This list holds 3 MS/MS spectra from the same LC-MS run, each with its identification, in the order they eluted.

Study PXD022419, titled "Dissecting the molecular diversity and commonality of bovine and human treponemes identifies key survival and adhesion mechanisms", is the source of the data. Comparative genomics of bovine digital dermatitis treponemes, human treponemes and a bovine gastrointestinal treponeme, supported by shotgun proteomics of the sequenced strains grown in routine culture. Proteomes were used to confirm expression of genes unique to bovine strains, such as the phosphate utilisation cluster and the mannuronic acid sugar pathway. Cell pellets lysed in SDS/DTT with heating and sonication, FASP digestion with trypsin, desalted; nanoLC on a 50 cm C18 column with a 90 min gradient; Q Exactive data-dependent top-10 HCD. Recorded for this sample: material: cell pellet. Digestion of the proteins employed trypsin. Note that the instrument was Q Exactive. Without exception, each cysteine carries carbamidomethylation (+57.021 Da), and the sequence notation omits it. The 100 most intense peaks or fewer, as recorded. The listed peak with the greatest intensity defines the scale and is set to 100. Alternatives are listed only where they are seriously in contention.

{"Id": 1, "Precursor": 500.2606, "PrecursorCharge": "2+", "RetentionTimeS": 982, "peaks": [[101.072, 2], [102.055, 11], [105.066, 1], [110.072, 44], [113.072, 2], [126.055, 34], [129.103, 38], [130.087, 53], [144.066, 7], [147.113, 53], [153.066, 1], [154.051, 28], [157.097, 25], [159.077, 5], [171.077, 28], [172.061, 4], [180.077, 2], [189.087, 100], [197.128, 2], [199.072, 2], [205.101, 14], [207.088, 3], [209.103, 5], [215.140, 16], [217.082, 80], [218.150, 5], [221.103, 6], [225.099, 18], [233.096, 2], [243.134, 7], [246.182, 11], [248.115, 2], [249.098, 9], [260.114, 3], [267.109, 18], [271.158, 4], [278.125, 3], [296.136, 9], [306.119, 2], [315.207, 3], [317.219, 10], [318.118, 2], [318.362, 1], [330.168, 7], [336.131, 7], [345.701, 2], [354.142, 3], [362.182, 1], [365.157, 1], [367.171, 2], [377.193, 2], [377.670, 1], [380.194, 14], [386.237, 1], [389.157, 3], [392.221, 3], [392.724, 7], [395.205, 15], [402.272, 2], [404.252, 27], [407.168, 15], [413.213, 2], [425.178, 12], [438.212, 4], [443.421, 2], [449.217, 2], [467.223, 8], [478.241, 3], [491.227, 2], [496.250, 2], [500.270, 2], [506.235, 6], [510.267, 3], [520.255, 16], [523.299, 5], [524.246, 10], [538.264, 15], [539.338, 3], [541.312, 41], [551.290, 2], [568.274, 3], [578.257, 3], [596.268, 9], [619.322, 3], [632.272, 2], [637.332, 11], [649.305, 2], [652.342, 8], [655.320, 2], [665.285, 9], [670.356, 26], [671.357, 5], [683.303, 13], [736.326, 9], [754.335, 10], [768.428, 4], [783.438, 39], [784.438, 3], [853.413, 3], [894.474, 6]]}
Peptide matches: {"SELEHSAVK": "99%"}
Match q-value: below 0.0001
Fragment annotation:
102.06 → imm(E)
110.07 → imm(H)
129.10 → y1-H2O
130.09 → y1-NH3
147.11 → y1
159.08 → internal SA
189.09 → a2
199.07 → b2-H2O
207.09 → internal HS-H2O
215.14 → internal EL-CO
217.08 → b2
225.10 → internal HS
243.13 → internal EL
246.18 → y2
249.10 → internal EH-H2O
267.11 → internal EH
271.16 → y5(2+)
278.13 → internal HSA-H2O
296.14 → internal HSA
317.22 → y3
330.17 → b3
336.13 → internal EHS-H2O
354.14 → internal EHS
362.18 → internal LEH-H2O
377.67 → b7(2+)
380.19 → internal LEH
386.24 → y4-H2O
392.22 → y7(2+)
395.21 → internal HSAV
404.25 → y4
425.18 → internal EHSA
467.22 → internal LEHS
523.30 → y5-H2O
541.31 → y5
568.27 → a5
578.26 → b5-H2O
596.27 → b5
652.34 → y6-H2O
665.29 → b6-H2O
670.36 → y6
671.36 → y6 13C
683.30 → b6
736.33 → b7-H2O
754.34 → b7
783.44 → y7
784.44 → y7 13C
853.41 → b8
894.47 → y8-H2O

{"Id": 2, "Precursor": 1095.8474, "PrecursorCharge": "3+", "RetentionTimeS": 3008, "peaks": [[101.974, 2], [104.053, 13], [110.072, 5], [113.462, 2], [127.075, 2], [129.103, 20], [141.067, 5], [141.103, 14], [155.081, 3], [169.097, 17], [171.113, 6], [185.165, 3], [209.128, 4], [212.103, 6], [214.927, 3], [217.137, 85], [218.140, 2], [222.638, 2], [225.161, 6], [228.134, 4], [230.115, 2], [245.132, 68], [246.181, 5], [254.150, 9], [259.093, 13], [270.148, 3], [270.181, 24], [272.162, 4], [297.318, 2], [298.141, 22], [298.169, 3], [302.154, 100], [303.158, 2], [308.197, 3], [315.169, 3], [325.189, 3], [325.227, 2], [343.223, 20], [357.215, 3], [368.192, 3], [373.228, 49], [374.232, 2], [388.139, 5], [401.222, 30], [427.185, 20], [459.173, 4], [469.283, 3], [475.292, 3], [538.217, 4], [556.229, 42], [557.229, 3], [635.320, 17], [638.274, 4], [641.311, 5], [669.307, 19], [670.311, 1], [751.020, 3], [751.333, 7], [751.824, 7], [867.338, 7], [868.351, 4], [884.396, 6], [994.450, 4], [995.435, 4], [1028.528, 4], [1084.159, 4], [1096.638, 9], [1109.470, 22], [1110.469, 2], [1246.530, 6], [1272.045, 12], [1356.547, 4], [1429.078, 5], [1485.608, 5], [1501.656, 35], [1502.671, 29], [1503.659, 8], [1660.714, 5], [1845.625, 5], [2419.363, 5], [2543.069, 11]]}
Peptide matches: {"MIGVIGTAPAEEEINTGTPGTHGGNMDCTQVK": "90%"}
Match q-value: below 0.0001
Fragment annotation:
104.05 → imm(M)
110.07 → imm(H)
129.10 → y1-H2O
141.10 → internal AP-CO
155.08 → internal PG
169.10 → internal AP
171.11 → internal IG
212.10 → internal TQ-H2O
217.14 → a2
218.14 → a2 13C
228.13 → internal IN
230.12 → internal TQ
245.13 → b2
246.18 → y2
254.15 → internal IGT-H2O
259.09 → internal EE
270.15 → internal TAP
270.18 → internal IGV
272.16 → internal IGT
298.14 → internal PAE
302.15 → b3
303.16 → b3 13C
357.22 → y3-NH3
373.23 → a4
374.23 → a4 13C
388.14 → internal EEE
401.22 → b4
427.19 → internal PAEE
459.17 → internal AEEE
475.29 → y4
556.23 → internal PAEEE
557.23 → internal PAEEE 13C
635.32 → y5
669.31 → internal PAEEEI
670.31 → internal PAEEEI 13C
751.33 → y14(2+)
994.45 → y19(2+)
995.44 → y8
1109.47 → y10
1110.47 → y10 13C
1246.53 → y11
1272.05 → y24(2+)
1501.66 → y14
1502.67 → y14 13C

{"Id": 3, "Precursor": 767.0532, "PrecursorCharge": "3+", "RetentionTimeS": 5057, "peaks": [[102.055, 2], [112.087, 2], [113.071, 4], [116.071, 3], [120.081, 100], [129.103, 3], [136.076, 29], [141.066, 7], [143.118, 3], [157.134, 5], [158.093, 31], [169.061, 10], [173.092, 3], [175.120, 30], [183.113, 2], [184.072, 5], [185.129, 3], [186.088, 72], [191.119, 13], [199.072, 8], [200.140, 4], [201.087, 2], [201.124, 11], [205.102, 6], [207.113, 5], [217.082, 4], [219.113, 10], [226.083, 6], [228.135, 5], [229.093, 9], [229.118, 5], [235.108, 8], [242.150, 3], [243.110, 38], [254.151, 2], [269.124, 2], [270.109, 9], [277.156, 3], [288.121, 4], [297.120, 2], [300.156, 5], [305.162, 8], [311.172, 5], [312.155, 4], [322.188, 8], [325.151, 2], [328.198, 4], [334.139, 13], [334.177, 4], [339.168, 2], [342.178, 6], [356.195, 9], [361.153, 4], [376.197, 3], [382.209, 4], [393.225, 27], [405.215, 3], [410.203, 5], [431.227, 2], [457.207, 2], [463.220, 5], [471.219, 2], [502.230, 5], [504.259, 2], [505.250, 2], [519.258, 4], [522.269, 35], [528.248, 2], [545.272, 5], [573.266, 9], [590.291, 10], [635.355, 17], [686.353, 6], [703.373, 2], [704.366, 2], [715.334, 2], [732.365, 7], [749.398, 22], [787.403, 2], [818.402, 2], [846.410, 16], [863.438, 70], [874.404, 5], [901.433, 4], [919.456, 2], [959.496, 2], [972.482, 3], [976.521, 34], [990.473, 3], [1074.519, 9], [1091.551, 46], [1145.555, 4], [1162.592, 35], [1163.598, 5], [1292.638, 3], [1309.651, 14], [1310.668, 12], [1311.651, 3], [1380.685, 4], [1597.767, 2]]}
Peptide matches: {"NAGLYALDTAFADINNIEAFR": "99%"}
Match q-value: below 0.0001; Source protein: Citrate lyase subunit beta (citE, A0A0B7GXI8)
Fragment annotation:
102.06 → imm(E)
112.09 → imm(R-NH3)
120.08 → imm(F)
136.08 → imm(Y)
157.13 → internal AL-CO
158.09 → a2
169.06 → b2-NH3
173.09 → internal TA
175.12 → y1
185.13 → internal AL
186.09 → b2
191.12 → internal AF-CO
199.07 → internal DT-H2O
200.14 → internal IN-CO
201.09 → internal EA
201.12 → internal LD-CO
207.11 → internal YA-CO
217.08 → internal DT
219.11 → internal AF
226.08 → b3-NH3
228.14 → internal IN
229.09 → internal NN
229.12 → internal LD
235.11 → internal YA
242.15 → internal AGL
243.11 → b3
270.11 → internal DTA-H2O
277.16 → internal LY
288.12 → internal DTA
300.16 → internal ALD
305.16 → y2-NH3
322.19 → y2
328.20 → a4
334.14 → internal FAD
334.18 → internal GLY
339.17 → b4-NH3
342.18 → internal INN
356.20 → b4
376.20 → y3-NH3
393.23 → y3
405.22 → internal AGLY
457.21 → internal DINN
463.22 → internal YALD
471.22 → internal NNIE
502.23 → b5-NH3
504.26 → y4-H2O
519.26 → b5
522.27 → y4
573.27 → b6-NH3
590.29 → b6
635.36 → y5
686.35 → b7-NH3
703.37 → b7
732.37 → y6-NH3
749.40 → y6
818.40 → b8
846.41 → y7-NH3
863.44 → y7
901.43 → b9-H2O
919.46 → b9
959.50 → y8-NH3
972.48 → y17(2+)
976.52 → y8
1074.52 → y9-NH3
1091.55 → y9
1145.56 → y10-NH3
1162.59 → y10
1163.60 → y10 13C
1292.64 → y11-NH3
1309.65 → y11
1380.69 → y12